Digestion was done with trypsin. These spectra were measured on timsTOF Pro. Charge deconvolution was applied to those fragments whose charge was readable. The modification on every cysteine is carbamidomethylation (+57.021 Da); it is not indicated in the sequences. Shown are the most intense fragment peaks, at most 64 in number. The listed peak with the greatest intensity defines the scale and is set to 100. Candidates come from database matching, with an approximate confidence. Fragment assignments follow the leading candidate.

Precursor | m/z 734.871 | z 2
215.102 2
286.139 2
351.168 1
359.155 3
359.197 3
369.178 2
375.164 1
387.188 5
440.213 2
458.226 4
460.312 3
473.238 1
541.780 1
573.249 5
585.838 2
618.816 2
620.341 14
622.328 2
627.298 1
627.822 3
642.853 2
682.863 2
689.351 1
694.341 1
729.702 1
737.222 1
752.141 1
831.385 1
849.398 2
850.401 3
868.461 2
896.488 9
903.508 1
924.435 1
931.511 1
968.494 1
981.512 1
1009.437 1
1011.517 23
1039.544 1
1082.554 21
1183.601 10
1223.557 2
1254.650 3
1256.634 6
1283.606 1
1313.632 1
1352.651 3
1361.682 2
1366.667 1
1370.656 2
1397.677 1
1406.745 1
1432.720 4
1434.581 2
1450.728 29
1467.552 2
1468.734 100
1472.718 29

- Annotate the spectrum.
  y3 (460.312), y4 (620.341), y6 (896.488), y7 (1011.517), y8 (1082.554), y8++ (541.780), y9 (1183.601), y10 (1254.650), y10++ (627.822), b2 (215.102), b3 (286.139), b4 (387.188), b5 (458.226), b6 (573.249), b8 (849.398), b9 (1009.437), b10 (1223.557), y10-H2O++ (618.816), y11-NH3 (1352.651), b4-H2O (369.178), b5-H2O (440.213), b8-H2O (831.385), p (1468.734), int(DATA) (359.155)

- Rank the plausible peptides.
  - VDATADYICK(hib)VK | 90%